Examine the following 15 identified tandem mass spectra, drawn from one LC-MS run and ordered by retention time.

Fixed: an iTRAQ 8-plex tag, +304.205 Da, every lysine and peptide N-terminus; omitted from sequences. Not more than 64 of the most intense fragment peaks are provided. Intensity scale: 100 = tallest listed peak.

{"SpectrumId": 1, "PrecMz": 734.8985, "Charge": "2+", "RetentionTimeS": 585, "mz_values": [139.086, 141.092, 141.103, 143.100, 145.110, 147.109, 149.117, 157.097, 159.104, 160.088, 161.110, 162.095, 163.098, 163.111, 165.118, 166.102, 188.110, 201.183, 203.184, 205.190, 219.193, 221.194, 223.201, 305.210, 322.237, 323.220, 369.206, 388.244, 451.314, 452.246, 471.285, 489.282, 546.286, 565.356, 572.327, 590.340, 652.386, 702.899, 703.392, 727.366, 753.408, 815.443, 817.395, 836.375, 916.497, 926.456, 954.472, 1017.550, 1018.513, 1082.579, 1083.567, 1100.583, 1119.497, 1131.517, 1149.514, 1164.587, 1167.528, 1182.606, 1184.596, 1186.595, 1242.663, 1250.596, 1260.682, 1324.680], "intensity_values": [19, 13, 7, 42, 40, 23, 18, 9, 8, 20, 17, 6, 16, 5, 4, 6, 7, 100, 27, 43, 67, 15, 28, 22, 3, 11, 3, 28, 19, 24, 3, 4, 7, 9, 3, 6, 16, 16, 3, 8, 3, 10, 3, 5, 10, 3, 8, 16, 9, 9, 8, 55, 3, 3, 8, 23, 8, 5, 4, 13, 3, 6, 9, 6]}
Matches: {"M[Oxidation]TTYSNK": "fairly confident"}
What each peak is: 451.31 (y1), 565.36 (y2), 652.39 (y3), 815.44 (y4), 916.50 (y5), 1017.55 (y6), 452.25 (b1), 817.40 (b4), 590.34 (b3-CH4SO), 954.47 (b6-CH4SO), 702.90 (parent-CH4SO^2), 305.21 (tag ion)

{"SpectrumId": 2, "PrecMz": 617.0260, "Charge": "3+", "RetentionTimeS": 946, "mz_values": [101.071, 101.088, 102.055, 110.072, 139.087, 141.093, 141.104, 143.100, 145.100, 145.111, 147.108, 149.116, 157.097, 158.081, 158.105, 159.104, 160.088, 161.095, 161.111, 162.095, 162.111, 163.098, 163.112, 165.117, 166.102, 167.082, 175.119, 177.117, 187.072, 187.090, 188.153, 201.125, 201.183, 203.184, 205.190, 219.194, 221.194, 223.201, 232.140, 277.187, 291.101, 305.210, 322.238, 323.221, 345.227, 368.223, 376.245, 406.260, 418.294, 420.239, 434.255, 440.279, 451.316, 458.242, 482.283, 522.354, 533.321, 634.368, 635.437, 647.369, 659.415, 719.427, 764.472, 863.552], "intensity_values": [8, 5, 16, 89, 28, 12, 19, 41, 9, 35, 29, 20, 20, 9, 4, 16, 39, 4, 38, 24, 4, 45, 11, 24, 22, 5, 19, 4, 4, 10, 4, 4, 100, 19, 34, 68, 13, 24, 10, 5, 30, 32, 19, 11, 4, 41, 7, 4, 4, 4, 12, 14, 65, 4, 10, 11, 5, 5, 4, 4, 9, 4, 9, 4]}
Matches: {"EVTHSGAVEALK": "confident"}
What each peak is: 451.32 (y1), 635.44 (y3), 764.47 (y4), 863.55 (y5), 434.26 (b1), 533.32 (b2), 634.37 (b3), 458.24 (b6^2), 406.26 (a1), 102.06 (imm. E), 110.07 (imm. H), 305.21 (tag ion)

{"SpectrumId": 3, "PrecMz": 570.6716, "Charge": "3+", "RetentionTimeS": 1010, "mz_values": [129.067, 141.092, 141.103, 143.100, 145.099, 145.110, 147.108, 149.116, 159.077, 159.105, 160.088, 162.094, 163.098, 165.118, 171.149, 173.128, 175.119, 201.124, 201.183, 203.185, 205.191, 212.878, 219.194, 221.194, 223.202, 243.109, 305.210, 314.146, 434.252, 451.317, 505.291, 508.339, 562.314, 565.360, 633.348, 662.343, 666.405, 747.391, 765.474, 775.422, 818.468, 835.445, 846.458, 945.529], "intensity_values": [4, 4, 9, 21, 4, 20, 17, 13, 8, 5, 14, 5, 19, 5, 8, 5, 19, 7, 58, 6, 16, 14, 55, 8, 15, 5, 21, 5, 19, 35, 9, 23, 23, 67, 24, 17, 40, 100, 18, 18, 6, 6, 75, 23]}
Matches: {"EAGANVVVTGGK": "confident"}
What each peak is: 451.32 (y1), 508.34 (y2), 565.36 (y3), 666.41 (y4), 765.47 (y5), 434.25 (b1), 505.29 (b2), 562.31 (b3), 633.35 (b4), 747.39 (b5), 846.46 (b6), 945.53 (b7), 818.47 (a6), 129.07 (int AG), 159.08 (int TG), 173.13 (int VT-CO), 201.12 (int VT), 243.11 (int GAN), 314.15 (int AGAN), 305.21 (tag ion)

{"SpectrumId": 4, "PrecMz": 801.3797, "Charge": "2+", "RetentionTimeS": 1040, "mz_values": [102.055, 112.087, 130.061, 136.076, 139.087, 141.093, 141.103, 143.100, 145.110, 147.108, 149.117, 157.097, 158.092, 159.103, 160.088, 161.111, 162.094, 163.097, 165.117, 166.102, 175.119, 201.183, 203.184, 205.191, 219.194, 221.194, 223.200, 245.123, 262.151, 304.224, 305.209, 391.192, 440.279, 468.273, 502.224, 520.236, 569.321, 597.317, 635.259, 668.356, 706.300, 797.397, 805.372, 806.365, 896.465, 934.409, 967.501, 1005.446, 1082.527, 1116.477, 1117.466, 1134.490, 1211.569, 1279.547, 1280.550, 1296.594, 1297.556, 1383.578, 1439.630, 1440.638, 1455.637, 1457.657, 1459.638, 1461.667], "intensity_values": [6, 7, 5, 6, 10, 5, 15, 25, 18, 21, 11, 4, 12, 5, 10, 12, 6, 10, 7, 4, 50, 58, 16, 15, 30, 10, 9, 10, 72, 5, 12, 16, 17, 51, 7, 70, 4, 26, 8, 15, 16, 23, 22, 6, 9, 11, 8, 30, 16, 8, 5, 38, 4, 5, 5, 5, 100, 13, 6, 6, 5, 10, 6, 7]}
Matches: {"YEAEVADEESR": "confident"}
What each peak is: 175.12 (y1), 262.15 (y2), 391.19 (y3), 520.24 (y4), 635.26 (y5), 706.30 (y6), 805.37 (y7), 934.41 (y8), 1005.45 (y9), 1134.49 (y10), 468.27 (b1), 597.32 (b2), 668.36 (b3), 797.40 (b4), 896.47 (b5), 967.50 (b6), 1082.53 (b7), 1211.57 (b8), 158.09 (y1-NH3), 245.12 (y2-NH3), 502.22 (y4-H2O), 1116.48 (y10-H2O), 1117.47 (y10-NH3), 440.28 (a1), 569.32 (a2), 102.06 (imm. E), 112.09 (imm. R-NH3), 136.08 (imm. Y), 305.21 (tag ion)

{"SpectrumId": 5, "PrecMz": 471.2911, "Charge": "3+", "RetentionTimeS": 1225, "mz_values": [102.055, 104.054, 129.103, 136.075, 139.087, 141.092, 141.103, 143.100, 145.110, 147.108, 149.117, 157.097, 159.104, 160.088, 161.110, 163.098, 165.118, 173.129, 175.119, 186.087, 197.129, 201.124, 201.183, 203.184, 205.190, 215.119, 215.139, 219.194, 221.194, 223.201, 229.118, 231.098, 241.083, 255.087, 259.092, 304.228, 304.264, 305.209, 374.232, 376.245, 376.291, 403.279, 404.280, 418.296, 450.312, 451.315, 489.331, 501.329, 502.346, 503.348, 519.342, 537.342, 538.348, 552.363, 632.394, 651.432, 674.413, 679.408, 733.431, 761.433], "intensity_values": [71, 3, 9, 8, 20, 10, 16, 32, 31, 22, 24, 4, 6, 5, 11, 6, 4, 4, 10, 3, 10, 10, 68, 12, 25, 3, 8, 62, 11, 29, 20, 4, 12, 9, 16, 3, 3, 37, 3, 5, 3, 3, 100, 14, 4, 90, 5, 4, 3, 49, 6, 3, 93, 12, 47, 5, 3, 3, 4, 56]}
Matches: {"VVEEISK": "confident"}
What each peak is: 451.32 (y1), 538.35 (y2), 651.43 (y3), 404.28 (b1), 503.35 (b2), 632.39 (b3), 761.43 (b4), 102.06 (imm. E), 305.21 (tag ion)

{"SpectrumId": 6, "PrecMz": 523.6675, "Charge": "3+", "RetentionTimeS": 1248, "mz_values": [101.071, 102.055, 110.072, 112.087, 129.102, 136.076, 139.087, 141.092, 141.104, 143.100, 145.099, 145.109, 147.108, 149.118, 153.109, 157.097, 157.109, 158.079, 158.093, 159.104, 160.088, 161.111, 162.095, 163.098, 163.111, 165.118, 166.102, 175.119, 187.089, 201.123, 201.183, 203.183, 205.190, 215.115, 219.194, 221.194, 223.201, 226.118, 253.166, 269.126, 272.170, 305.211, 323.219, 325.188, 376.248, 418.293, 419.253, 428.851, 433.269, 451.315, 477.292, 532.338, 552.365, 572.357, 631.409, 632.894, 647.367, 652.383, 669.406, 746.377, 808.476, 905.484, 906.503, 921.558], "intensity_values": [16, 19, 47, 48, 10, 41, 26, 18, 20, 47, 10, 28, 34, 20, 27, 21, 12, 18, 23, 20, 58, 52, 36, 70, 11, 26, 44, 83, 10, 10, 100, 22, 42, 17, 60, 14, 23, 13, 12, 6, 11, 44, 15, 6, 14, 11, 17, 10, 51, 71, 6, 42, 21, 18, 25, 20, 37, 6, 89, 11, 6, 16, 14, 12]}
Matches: {"QVVIRPGAVLGR": "confident"}
What each peak is: 175.12 (y1), 572.36 (y6), 669.41 (y7), 433.27 (b1), 532.34 (b2), 631.41 (b3), 157.11 (y1-H2O), 158.09 (y1-NH3), 215.12 (y2-NH3), 652.38 (y7-NH3), 808.48 (y8-NH3), 921.56 (y9-NH3), 226.12 (int PGA), 325.19 (int PGAV), 101.07 (imm. Q), 112.09 (imm. R-NH3), 305.21 (tag ion)

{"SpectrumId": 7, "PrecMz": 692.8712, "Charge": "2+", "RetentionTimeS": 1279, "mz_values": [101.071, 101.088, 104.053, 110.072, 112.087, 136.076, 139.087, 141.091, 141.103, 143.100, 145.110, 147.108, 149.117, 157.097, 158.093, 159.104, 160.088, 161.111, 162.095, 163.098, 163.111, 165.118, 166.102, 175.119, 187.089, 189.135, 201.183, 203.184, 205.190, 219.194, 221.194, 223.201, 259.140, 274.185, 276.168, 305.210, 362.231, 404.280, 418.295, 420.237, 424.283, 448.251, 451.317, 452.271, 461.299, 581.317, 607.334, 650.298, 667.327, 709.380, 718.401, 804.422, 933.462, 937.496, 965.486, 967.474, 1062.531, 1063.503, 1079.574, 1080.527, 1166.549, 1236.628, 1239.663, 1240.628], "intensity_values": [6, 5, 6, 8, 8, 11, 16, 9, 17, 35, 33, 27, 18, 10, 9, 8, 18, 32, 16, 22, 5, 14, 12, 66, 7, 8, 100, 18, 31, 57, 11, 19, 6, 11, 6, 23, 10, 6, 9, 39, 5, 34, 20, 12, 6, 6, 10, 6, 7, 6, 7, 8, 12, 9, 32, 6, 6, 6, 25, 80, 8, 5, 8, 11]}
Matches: {"FEQLDTATR": "confident"}
What each peak is: 175.12 (y1), 276.17 (y2), 448.25 (y4), 804.42 (y7), 933.46 (y8), 581.32 (b2), 709.38 (b3), 937.50 (b5), 158.09 (y1-NH3), 259.14 (y2-NH3), 424.28 (a1), 101.07 (imm. Q), 112.09 (imm. R-NH3), 305.21 (tag ion)

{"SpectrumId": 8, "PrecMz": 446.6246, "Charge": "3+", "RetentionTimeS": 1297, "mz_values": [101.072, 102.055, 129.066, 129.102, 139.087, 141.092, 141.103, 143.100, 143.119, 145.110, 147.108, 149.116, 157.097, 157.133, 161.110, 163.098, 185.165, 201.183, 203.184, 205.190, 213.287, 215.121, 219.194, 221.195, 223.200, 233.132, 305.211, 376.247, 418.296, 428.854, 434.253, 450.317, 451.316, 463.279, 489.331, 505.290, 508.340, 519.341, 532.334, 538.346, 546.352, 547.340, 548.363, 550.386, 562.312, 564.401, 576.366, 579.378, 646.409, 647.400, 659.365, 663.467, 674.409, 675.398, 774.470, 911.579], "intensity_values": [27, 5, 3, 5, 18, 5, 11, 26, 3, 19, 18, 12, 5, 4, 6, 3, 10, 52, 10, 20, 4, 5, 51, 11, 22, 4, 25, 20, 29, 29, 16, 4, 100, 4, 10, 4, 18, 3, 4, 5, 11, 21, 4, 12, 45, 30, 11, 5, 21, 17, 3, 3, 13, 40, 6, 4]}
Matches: {"AEGLVLK": "confident"}
What each peak is: 451.32 (y1), 564.40 (y2), 663.47 (y3), 376.25 (b1), 505.29 (b2), 562.31 (b3), 675.40 (b4), 774.47 (b5), 647.40 (a4), 102.06 (imm. E), 305.21 (tag ion)

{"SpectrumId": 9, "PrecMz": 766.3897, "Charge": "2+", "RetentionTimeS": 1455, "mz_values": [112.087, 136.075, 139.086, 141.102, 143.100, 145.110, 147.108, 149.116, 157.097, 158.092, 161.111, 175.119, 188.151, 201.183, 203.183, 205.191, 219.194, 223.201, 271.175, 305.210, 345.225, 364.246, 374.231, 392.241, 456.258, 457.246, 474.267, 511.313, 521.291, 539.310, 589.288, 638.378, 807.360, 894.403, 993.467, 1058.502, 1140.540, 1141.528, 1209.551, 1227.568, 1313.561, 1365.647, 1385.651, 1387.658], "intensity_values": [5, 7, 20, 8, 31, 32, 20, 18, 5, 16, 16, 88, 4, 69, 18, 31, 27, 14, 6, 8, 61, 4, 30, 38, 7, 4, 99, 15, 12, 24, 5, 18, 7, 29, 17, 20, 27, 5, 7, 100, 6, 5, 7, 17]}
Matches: {"SFVSSMDEGIR": "confident"}
What each peak is: 175.12 (y1), 345.23 (y3), 474.27 (y4), 589.29 (y5), 807.36 (y7), 894.40 (y8), 993.47 (y9), 1140.54 (y10), 392.24 (b1), 539.31 (b2), 638.38 (b3), 1058.50 (b7), 158.09 (y1-NH3), 271.18 (y2-NH3), 456.26 (y4-H2O), 457.25 (y4-NH3), 364.25 (a1), 511.31 (a2), 112.09 (imm. R-NH3), 305.21 (tag ion)

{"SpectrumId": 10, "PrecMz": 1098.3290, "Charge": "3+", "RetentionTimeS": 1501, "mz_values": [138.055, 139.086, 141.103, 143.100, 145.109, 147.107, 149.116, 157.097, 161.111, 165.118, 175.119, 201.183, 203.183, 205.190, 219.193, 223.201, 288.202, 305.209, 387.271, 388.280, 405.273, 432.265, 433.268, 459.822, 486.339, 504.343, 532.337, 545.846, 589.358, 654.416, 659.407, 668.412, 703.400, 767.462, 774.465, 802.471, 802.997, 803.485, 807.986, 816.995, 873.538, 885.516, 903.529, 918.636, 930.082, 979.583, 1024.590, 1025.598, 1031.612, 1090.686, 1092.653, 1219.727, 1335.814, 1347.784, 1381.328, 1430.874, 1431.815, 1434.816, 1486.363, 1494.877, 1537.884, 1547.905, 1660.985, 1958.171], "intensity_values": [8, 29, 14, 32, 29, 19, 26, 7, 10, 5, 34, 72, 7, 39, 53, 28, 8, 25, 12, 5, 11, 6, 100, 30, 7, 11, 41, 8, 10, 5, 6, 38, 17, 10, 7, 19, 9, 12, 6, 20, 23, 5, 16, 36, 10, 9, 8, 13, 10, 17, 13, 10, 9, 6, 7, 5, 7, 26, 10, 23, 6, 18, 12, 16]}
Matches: {"QVGNVTKPTVIISQEGDKVVIR": "confident"}
What each peak is: 175.12 (y1), 288.20 (y2), 387.27 (y3), 486.34 (y4), 918.64 (y5), 459.82 (y5^2), 1090.69 (y7), 545.85 (y7^2), 1219.73 (y8), 1347.78 (y9), 1434.82 (y10), 1547.91 (y11), 1660.99 (y12), 1958.17 (y15), 979.58 (y15^2), 1381.33 (y20^2), 433.27 (b1), 532.34 (b2), 589.36 (b3), 703.40 (b4), 802.47 (b5), 1335.81 (b7), 668.41 (b7^2), 767.46 (b9^2), 817.00 (b10^2), 873.54 (b11^2), 930.08 (b12^2), 885.52 (b6-H2O), 659.41 (b7-H2O^2), 807.99 (b10-H2O^2), 1494.88 (b20-NH3^2), 405.27 (a1), 504.34 (a2), 1092.65 (parent-NH3^3), 157.10 (int VG), 305.21 (tag ion)

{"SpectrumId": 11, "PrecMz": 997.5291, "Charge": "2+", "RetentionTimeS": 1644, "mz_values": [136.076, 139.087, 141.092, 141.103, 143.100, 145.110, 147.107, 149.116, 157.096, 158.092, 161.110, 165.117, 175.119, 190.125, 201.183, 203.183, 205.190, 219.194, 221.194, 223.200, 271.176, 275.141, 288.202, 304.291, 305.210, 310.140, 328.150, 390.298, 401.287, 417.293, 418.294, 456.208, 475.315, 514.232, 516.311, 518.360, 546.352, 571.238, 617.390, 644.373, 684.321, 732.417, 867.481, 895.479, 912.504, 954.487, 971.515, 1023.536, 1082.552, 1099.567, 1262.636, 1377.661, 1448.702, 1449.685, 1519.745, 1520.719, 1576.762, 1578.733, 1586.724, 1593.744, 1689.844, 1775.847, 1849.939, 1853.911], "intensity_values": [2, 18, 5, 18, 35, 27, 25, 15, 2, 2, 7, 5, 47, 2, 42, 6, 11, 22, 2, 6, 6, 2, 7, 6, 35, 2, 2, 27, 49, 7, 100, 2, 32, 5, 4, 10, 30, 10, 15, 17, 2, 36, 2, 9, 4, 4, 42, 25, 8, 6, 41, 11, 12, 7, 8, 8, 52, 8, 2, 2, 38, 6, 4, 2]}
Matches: {"IGAADYQPTEQDILR": "confident"}
What each peak is: 175.12 (y1), 288.20 (y2), 401.29 (y3), 516.31 (y4), 644.37 (y5), 971.52 (y8), 1099.57 (y9), 1262.64 (y10), 1377.66 (y11), 1448.70 (y12), 1519.75 (y13), 1576.76 (y14), 418.29 (b1), 475.32 (b2), 546.35 (b3), 617.39 (b4), 732.42 (b5), 895.48 (b6), 1023.54 (b7), 1593.74 (b12), 158.09 (y1-NH3), 271.18 (y2-NH3), 954.49 (y8-NH3), 1082.55 (y9-NH3), 1689.84 (b13-NH3), 390.30 (a1), 518.36 (a3), 867.48 (a6), 310.14 (int PTE-H2O), 328.15 (int PTE), 456.21 (int QPTE), 571.24 (int PTEQD), 684.32 (int PTEQDI), 136.08 (imm. Y), 305.21 (tag ion)

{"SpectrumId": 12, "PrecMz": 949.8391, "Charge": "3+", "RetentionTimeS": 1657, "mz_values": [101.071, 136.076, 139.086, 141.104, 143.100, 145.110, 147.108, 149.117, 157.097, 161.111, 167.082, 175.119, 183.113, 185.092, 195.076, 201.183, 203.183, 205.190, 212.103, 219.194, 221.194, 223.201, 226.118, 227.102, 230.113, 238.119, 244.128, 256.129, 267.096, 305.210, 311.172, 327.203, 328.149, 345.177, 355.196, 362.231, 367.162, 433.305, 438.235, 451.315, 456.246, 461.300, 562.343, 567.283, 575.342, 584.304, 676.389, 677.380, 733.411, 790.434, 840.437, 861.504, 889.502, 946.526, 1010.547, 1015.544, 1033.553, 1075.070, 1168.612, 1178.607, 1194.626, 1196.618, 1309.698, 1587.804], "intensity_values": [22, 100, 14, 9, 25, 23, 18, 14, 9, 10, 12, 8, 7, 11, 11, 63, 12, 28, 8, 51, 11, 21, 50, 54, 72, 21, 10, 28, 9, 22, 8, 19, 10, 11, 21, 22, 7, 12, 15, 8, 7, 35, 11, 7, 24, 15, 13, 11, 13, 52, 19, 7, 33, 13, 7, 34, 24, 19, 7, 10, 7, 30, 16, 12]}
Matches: {"GVNTGGVGSYIYDKEPSAVTQP": "confident"}
What each peak is: 244.13 (y2), 345.18 (y3), 362.23 (b1), 461.30 (b2), 575.34 (b3), 676.39 (b4), 733.41 (b5), 790.43 (b6), 889.50 (b7), 946.53 (b8), 1033.55 (b9), 1196.62 (b10), 1309.70 (b11), 1587.80 (b13), 1010.55 (b14^2), 1075.07 (b15^2), 226.12 (y2-H2O), 227.10 (y2-NH3), 328.15 (y3-NH3), 584.30 (y6-H2O), 1015.54 (b9-H2O), 1178.61 (b10-H2O), 433.31 (a2), 861.50 (a7), 157.10 (int GV), 167.08 (int PS-H2O), 185.09 (int PS), 212.10 (int TQ-H2O), 230.11 (int TQ), 238.12 (int PSA-H2O), 256.13 (int PSA), 355.20 (int PSAV), 456.25 (int PSAVT), 840.44 (int YDKE), 101.07 (imm. Q), 136.08 (imm. Y), 305.21 (tag ion)

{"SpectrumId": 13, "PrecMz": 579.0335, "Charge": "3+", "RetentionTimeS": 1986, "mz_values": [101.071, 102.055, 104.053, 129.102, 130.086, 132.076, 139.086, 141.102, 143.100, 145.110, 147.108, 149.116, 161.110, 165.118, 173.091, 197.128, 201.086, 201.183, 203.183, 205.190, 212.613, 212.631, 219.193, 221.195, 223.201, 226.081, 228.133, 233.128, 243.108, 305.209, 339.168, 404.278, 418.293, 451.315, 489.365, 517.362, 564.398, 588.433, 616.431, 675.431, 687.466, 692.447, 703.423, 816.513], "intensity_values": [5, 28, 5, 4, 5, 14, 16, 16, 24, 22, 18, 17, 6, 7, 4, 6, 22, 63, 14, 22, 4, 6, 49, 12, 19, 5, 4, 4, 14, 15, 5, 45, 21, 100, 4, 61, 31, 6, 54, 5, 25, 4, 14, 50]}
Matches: {"VLVAELNQLK": "confident"}
What each peak is: 451.32 (y1), 564.40 (y2), 404.28 (b1), 517.36 (b2), 616.43 (b3), 687.47 (b4), 816.51 (b5), 675.43 (y3-NH3), 489.37 (a2), 588.43 (a3), 173.09 (int AE-CO), 201.09 (int AE), 228.13 (int LN), 243.11 (int NQ), 101.07 (imm. Q), 102.06 (imm. E), 305.21 (tag ion)

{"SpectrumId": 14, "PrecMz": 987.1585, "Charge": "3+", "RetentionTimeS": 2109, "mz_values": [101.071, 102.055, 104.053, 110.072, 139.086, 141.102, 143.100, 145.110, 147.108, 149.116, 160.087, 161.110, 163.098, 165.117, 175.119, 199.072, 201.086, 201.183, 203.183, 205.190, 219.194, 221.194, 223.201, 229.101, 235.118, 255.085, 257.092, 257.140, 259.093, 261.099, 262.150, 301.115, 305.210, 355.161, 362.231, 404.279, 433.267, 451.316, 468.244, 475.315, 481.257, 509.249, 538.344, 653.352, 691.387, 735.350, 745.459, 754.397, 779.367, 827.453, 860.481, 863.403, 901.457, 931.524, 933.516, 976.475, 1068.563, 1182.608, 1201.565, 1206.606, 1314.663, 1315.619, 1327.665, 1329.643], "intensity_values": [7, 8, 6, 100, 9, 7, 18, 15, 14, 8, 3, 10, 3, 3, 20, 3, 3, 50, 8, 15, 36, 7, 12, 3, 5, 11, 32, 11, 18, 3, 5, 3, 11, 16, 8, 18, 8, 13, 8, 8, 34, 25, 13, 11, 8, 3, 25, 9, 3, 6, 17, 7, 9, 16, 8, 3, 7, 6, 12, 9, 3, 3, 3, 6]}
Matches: {"GAGYTFGQDISETFNHANGLTLVSR": "fairly confident"}
What each peak is: 175.12 (y1), 262.15 (y2), 745.46 (y7), 362.23 (b1), 433.27 (b2), 653.35 (b4), 754.40 (b5), 901.46 (b6), 1201.57 (b9), 1314.66 (b10), 301.12 (int GQD), 101.07 (imm. Q), 102.06 (imm. E), 110.07 (imm. H), 305.21 (tag ion)

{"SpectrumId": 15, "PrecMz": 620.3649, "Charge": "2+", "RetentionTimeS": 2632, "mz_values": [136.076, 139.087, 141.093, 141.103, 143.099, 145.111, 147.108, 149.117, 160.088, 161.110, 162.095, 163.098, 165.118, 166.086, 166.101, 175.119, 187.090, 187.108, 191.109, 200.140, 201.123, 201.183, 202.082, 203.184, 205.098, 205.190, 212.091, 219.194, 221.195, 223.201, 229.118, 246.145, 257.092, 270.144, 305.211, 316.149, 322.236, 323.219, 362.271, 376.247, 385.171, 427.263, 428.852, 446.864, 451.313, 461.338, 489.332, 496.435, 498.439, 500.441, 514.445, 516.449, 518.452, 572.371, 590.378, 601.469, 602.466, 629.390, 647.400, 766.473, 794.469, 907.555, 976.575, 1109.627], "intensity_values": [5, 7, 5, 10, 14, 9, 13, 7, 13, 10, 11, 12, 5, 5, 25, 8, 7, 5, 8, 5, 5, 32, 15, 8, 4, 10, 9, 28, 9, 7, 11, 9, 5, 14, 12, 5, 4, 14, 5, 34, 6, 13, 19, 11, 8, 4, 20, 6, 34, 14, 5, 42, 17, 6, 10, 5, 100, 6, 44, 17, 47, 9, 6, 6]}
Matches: {"ALTGFLSNL": "confident"}
What each peak is: 246.15 (y2), 376.25 (b1), 489.33 (b2), 590.38 (b3), 647.40 (b4), 794.47 (b5), 907.56 (b6), 229.12 (y2-NH3), 316.15 (y3-NH3), 572.37 (b3-H2O), 629.39 (b4-H2O), 976.58 (b7-H2O), 461.34 (a2), 766.47 (a5), 305.21 (tag ion)

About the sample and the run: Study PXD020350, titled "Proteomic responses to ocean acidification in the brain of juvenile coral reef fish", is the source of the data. Taxonomy: Acanthochromis polyacanthus. Conditions of this sample: material: whole brain; time: juvenile, 5 weeks old; extract: protein, tryptic peptides, SCX fractionated; mixed channels: control and elevated CO2 (short-term, long-term, inter-generational) for sensitive and tolerant parental phenotypes. Protease: trypsin. Acquisition instrument: Q Exactive HF.